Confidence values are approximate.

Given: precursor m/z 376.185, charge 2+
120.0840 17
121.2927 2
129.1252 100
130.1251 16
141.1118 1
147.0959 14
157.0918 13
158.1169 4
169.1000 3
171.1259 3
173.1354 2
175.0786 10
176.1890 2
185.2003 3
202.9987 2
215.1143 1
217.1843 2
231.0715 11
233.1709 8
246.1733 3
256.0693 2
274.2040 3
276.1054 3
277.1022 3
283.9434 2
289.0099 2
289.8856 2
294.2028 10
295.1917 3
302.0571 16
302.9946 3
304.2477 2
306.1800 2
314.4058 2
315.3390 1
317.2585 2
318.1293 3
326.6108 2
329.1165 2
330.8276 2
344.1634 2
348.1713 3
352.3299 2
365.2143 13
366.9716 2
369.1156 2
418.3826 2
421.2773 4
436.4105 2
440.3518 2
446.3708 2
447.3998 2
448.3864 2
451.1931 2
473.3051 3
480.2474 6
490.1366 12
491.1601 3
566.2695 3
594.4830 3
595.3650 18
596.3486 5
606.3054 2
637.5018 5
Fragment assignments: b2 157.0918, y3 365.2143, y4 480.2474
Call: GVDDAFK
Certainty: 75%
Next best: none close
Precursor neutral mass: 750.355 Da

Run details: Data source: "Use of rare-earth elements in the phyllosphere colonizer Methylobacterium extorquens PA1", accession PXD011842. Organism: Methylorubrum extorquens PA1. Sample details: strain: PA1; material: bacterial cells. Protease for the digest: trypsin. Instrument used: Orbitrap Fusion. Fragmentation used: HCD.